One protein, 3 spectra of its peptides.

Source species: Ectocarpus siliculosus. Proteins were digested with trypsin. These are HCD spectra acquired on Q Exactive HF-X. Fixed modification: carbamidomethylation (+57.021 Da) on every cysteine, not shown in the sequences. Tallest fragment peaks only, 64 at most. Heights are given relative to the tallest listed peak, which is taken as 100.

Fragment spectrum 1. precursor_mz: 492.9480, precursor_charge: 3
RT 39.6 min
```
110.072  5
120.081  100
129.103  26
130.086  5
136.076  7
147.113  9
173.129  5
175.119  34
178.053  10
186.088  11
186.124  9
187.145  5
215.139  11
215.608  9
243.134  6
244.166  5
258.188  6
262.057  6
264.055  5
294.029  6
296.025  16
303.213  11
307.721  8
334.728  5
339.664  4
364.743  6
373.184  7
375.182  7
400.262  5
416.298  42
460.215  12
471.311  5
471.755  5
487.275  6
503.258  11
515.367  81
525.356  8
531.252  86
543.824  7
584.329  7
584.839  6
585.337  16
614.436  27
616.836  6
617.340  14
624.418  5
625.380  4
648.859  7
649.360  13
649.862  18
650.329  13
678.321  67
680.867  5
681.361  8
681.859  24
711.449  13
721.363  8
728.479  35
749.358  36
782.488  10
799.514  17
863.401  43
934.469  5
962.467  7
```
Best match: RTDSAFANVVLKR
ID confidence: very strong, 99%
Ion assignments:
120.081	imm(F)
175.119	y1
186.088	int AN
258.188	y4²⁺
303.213	y2
307.721	y5²⁺
339.664	b6²⁺
364.743	y6²⁺
373.184	b3
375.182	b7²⁺
400.262	y7²⁺
416.298	y3
460.215	b4
487.275	parent-NH3³⁺
503.258	a5
515.367	y4
531.252	b5
543.824	y10-H2O²⁺
614.436	y5
650.329	a6
678.321	b6
711.449	y6-NH3
721.363	a7
728.479	y6
749.358	b7
782.488	y7-NH3
799.514	y7
863.401	b8
934.469	a9
962.467	b9

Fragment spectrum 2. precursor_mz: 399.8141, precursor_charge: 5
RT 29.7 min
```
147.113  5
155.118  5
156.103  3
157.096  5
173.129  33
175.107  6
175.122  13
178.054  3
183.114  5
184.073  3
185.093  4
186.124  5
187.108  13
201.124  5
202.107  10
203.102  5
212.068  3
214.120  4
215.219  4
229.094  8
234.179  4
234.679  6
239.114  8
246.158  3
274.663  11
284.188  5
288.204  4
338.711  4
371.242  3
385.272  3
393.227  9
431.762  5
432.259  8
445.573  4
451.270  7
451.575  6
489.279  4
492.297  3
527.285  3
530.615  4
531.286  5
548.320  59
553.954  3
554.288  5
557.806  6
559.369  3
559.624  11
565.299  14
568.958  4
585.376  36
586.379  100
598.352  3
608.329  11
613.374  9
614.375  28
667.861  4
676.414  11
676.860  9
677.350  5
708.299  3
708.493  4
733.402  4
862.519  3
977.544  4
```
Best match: TTVNNLHTHDSVKPYIR
ID confidence: very strong, 99%
Ion assignments:
175.107	a2
175.122	y1
185.093	b2-H2O
203.102	b2
274.663	y4²⁺
288.204	y2
338.711	y5²⁺
431.762	y7²⁺
451.270	y3
451.575	y11³⁺
489.279	y8²⁺
527.285	y13³⁺
548.320	y4
557.806	y9²⁺
565.299	y14³⁺
608.329	y10²⁺
676.414	y5
676.860	y11²⁺
733.402	y12²⁺
862.519	y7
977.544	y8

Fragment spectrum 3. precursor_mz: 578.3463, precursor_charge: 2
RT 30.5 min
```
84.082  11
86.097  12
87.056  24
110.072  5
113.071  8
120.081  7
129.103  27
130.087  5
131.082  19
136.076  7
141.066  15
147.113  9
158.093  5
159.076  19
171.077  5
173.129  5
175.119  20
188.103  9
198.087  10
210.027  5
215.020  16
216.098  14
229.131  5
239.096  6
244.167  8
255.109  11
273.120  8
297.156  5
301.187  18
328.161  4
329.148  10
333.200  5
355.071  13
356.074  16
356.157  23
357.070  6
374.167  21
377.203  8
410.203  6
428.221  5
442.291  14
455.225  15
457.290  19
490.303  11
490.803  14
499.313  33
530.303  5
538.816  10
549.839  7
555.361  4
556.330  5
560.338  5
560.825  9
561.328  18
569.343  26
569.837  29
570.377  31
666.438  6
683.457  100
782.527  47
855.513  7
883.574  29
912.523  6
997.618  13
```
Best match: GTNTVLLRGPK
ID confidence: very strong, 99%
Ion assignments:
84.082	imm(K-NH3)
86.097	imm(L/I)
87.056	imm(N)
129.103	y1-H2O
130.087	y1-NH3
131.082	a2
141.066	b2-H2O
147.113	y1
159.076	b2
188.103	int TN-CO
198.087	int TN-H2O
216.098	int TN
244.167	y2
255.109	b3-H2O
273.120	b3
301.187	y3
356.157	b4-H2O
374.167	b4
442.291	y8²⁺
455.225	b5-H2O
457.290	y4
490.303	y9-H2O²⁺
490.803	y9-NH3²⁺
499.313	y9²⁺
549.839	y10²⁺
569.343	parent-H2O²⁺
569.837	parent-NH3²⁺
570.377	y5
666.438	y6-NH3
683.457	y6
782.527	y7
855.513	b8
883.574	y8
912.523	b9
997.618	y9

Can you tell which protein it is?
Cytoplasmic ribosomal protein L18 (Esi_0017_0105, D7FML2).

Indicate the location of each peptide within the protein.
RTDSAFANVVLKR (40-52), GTNTVLLRGPK (133-143), TTVNNLHTHDSVKPYIR (156-172).

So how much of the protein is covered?
41 of 192 amino acid residues (21%).